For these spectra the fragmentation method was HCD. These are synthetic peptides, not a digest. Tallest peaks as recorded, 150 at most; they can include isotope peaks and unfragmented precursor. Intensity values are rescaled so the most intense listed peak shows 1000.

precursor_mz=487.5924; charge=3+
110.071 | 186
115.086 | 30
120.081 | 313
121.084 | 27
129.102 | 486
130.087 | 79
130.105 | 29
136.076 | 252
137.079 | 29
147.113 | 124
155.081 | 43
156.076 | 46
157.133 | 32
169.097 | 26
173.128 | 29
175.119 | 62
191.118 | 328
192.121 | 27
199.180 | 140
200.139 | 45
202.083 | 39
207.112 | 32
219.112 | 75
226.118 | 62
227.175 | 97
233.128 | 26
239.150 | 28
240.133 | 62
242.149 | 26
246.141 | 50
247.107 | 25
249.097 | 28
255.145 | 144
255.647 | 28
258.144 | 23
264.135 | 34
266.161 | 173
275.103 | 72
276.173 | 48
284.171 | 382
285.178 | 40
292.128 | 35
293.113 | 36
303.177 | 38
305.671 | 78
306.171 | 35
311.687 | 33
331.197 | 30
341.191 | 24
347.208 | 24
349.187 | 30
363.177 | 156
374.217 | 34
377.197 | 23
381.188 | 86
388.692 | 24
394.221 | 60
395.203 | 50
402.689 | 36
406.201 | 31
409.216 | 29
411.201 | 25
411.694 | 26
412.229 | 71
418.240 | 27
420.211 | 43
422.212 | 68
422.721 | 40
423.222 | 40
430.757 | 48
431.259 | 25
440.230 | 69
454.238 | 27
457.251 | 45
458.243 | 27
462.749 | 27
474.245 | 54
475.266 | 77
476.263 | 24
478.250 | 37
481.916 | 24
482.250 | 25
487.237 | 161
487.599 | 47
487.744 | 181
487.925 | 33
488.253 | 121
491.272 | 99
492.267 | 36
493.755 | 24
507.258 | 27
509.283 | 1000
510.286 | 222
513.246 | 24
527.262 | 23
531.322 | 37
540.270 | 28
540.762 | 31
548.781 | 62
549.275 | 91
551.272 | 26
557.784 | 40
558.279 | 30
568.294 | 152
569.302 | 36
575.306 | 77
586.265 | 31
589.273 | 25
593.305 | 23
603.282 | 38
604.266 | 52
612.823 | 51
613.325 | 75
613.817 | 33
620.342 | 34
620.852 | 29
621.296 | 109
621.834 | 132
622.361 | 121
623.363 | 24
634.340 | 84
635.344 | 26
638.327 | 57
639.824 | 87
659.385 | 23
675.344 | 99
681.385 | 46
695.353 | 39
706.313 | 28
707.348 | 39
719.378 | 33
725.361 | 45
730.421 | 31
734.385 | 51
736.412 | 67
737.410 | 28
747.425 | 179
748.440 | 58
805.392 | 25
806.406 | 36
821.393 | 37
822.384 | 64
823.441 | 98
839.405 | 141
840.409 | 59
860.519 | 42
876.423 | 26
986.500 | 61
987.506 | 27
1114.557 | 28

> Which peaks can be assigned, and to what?
147.113  y(1) +K
284.171  y(2) +H
412.229  y(3) +Q
509.283  y(4) +P
255.145  y(4)++
622.361  y(5) +L
311.687  y(5)++
736.412  y(6) +N
823.441  y(7) +S
986.500  y(8) +Y
493.755  y(8)++
1114.557  y(9) +Q
557.784  y(9)++
621.834  y(10)++ +K
219.112  b(2) +AF
347.208  b(3) +K
475.266  b(4) +Q
638.327  b(5) +Y
725.361  b(6) +S
839.405  b(7) +N
129.102  y(1)-H2O
130.087  y(1)-NH3
266.161  y(2)-H2O
394.221  y(3)-H2O
395.203  y(3)-NH3
491.272  y(4)-H2O
303.177  y(5)-NH3++
719.378  y(6)-NH3
548.781  y(9)-H2O++
549.275  y(9)-NH3++
612.823  y(10)-H2O++
613.325  y(10)-NH3++
457.251  b(4)-H2O
458.243  b(4)-NH3
621.296  b(5)-NH3
707.348  b(6)-H2O
821.393  b(7)-H2O
822.384  b(7)-NH3
411.201  b(7)-H2O++
411.694  b(7)-NH3++
191.118  a(2)
481.916  p-NH3+++
202.083  SN internal
226.118  PQ internal
264.135  QY-CO internal
276.173  FK internal
292.128  QY internal
363.177  PQH internal
476.263  LPQH internal
507.258  KQYS internal
110.071  imm. H
120.081  imm. F
136.076  imm. Y
121.084  imm. F M+1
130.105  y(1)-H2O M+1
137.079  imm. Y M+1
192.121  a(2) M+1
255.647  y(4)++ M+1
482.250  p-NH3+++ M+1
510.286  y(4) M+1
623.363  y(5) M+1
737.410  y(6) M+1
840.409  b(7) M+1
987.506  y(8) M+1

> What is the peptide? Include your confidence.
AFKQYSNLPQHK
Estimated probability: 0.99